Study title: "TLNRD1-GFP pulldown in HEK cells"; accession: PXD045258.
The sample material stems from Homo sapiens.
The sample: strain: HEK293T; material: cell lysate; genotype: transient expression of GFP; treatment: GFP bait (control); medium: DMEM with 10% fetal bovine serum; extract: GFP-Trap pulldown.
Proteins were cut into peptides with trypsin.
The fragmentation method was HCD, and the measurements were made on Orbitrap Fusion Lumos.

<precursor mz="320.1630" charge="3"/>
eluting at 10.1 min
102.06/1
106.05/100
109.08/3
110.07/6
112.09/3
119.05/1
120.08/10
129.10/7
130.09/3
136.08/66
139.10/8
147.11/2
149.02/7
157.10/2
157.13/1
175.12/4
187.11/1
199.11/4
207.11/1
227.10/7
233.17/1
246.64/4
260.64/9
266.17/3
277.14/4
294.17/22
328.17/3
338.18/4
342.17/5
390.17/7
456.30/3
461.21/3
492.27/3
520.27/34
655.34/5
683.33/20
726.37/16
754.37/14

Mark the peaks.
| m/z | ion |
|---|---|
| 102.06 | immonium E |
| 106.05 | y1 |
| 110.07 | immonium H |
| 112.09 | immonium R-NH3 |
| 136.08 | immonium Y |
| 187.11 | y2-H2O |
| 199.11 | internal PE-CO |
| 227.10 | internal PE |
| 260.64 | b4++ |
| 266.17 | a2 |
| 277.14 | b2-NH3 |
| 294.17 | b2 |
| 342.17 | b5++ |
| 390.17 | internal PEY |
| 461.21 | internal PEYA |
| 492.27 | a4 |
| 520.27 | b4 |
| 655.34 | a5 |
| 683.33 | b5 |
| 726.37 | a6 |
| 754.37 | b6 |

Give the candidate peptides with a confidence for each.
RHPEYAVS
How sure: very high

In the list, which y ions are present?
y1.

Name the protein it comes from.
Albumin (ALB, P02769, Bos taurus), residues 360 to 367.

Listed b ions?
b2, b4, b5 and b6.